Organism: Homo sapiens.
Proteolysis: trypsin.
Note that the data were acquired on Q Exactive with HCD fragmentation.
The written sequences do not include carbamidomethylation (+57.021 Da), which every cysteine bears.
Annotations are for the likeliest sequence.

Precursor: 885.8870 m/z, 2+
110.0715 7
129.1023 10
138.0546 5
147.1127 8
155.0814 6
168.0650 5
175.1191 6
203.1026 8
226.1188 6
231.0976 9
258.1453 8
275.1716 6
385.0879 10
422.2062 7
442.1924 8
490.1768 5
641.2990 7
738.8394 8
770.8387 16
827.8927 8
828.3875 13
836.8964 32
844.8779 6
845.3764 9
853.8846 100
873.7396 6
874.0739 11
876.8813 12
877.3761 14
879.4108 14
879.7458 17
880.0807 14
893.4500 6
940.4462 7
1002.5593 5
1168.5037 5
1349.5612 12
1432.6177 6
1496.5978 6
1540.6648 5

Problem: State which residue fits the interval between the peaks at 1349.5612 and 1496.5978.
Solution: Gap 147.0366: methionine (M) with oxidation, residue mass 147.0354.

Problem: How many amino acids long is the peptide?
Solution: 15 amino acid residues.

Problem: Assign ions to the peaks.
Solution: y1-H2O+ 129.1023; y1+ 147.1127; a2+ 203.1026; b2+ 231.0976; y2-NH3+ 258.1453; y2+ 275.1716; y3+ 422.2062; b5+ 490.1768; y10++ 641.2990; y13-CH4SO++ 738.8394; y13++ 770.8387; prec-CH4SO++ 853.8846; prec-H2O++ 876.8813; prec-NH3++ 877.3761; y7+ 893.4500; y9+ 1168.5037; b12+ 1349.5612; b13+ 1496.5978; y13+ 1540.6648

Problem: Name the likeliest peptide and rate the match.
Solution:
#1 TEGSDLCDRVSEM[Oxidation]QK (prob. 99%)